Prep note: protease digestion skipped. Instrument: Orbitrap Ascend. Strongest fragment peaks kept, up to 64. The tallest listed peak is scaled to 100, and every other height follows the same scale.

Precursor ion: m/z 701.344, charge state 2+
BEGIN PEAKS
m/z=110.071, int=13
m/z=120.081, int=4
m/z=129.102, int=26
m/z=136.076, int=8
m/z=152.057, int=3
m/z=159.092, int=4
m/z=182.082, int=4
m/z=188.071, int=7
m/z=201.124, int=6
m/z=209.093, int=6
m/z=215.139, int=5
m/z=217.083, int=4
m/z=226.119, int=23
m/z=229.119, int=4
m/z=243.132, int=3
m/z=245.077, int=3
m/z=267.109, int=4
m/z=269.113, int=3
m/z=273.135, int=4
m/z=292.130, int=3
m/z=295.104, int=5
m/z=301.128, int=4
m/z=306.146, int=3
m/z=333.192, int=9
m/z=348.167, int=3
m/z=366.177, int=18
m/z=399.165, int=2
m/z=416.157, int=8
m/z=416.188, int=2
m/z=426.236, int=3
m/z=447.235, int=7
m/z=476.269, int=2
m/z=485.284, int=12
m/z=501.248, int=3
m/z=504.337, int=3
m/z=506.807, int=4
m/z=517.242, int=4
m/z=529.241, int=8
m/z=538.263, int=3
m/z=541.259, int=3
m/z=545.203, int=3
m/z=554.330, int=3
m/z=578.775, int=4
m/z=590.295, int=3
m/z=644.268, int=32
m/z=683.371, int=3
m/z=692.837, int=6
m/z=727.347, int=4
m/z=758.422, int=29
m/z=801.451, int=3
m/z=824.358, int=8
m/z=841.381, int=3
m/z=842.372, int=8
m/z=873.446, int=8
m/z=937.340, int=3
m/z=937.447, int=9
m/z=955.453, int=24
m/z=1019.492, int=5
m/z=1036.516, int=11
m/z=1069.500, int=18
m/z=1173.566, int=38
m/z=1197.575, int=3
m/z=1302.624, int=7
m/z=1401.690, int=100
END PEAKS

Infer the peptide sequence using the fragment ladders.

The precursor is at m/z 701.344, its charge is 2+, and its neutral mass is 1400.673 Da.

Beginning at water plus a proton (19.018), read the y ions from the C-terminus:
y2 333.192: +314.174 = maybe K + W; order not shown
y3 447.235: +114.043 = N
y ion 758.422: +311.187 = an unassigned stretch
y ion 873.446: +115.024 = D
y ion 1036.516: +163.070 = Y
y ion 1173.566: +137.050 = H
y ion 1302.624: +129.058 = E
Gap between the last y ion and the whole peptide (MH+): 99.06 = V

From a start of one proton (1.007), the b ions read from the N-terminal end:
b2 229.119: +228.112 = maybe D + L/I, or E + V, or M + P; order not shown
b3 366.177: +137.058 = H
b4 529.241: +163.064 = Y
b5 644.268: +115.027 = D
b7 842.372: +198.104 = maybe P + T; order not shown
b8 955.453: +113.081 = L/I
b9 1069.500: +114.047 = N
b10 1197.575: +128.075 = K
Whole peptide (MH+, less water) minus the last b ion: 186.10 = W

That gives VEHYD<198.104>LNKW; these steps do not settle the rest. Each L may be isoleucine.

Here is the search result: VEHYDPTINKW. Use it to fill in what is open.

198.104 Da is PT, whose residues add up to 198.100.
The peptide's calculated mass is 1400.672 Da.

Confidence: 99%
Assignments:
110.071	immonium H
136.076	immonium Y
159.092	immonium W
201.124	a2
215.139	int(TI)
229.119	b2
267.109	int(EH)
273.135	int(HY-CO)
301.128	int(HY)
333.192	y2
348.167	b3-H2O
366.177	b3
416.157	int(HYD)
426.236	int(PTIN)
447.235	y3
501.248	a4
529.241	b4
545.203	int(EHYD)
554.330	int(PTINK)
578.775	y9-NH3++
590.295	b10-H2O++
644.268	b5
692.837	precursor-NH3++
758.422	y6
824.358	b7-H2O
842.372	b7
873.446	y7
937.447	b8-H2O
955.453	b8
1019.492	y8-NH3
1036.516	y8
1069.500	b9
1173.566	y9
1197.575	b10
1302.624	y10
1401.690	precursor